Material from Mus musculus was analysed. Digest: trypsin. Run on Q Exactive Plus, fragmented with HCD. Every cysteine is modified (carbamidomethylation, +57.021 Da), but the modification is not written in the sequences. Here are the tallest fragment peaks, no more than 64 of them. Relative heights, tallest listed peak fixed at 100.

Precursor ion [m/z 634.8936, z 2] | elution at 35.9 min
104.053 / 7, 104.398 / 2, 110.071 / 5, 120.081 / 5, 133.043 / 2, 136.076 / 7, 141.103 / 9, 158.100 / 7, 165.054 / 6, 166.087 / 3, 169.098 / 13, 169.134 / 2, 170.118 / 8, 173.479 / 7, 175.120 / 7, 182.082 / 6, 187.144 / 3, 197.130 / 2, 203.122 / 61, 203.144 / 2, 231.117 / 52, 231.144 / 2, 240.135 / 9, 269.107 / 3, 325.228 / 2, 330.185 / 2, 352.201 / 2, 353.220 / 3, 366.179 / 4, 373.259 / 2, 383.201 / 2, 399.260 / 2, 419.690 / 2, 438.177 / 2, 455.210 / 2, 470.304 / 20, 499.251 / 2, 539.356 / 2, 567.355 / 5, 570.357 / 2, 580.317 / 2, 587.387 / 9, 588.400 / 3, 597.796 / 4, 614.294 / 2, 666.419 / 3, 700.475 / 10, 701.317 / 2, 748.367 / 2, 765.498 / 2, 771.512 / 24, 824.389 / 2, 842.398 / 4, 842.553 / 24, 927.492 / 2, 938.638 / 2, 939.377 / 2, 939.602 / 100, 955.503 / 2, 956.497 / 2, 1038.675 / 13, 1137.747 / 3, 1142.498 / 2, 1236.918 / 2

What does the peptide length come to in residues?
Number of residues: 11.

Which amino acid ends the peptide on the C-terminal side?
Arginine (R)

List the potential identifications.
MVVPAALK[+86.0368]VVR
ID confidence: strong

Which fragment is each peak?
175.120 [y1], 373.259 [y3], 587.387 [y4], 700.475 [y5], 771.512 [y6], 842.553 [y7], 939.602 [y8], 470.304 [y8²⁺], 1038.675 [y9], 1137.747 [y10], 231.117 [b2], 330.185 [b3], 570.357 [y4-NH3], 203.122 [a2], 141.103 [internal PA-CO], 169.098 [internal PA], 169.134 [internal VP-CO], 197.130 [internal VP], 240.135 [internal PAA], 353.220 [internal PAAL], 399.260 [internal ALK[+86.0368]], 567.355 [internal PAALK[+86.0368]], 666.419 [internal PAALK[+86.0368]V], 104.053 [M immonium]

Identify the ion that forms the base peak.
The identity of the m/z 939.602 peak is y8: the last 8 residues (PAALKVVR), charge 1+.

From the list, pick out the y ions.
y1, y3, y4, y5, y6, y7, y8, y9 and y10.

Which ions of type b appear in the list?
b2 and b3.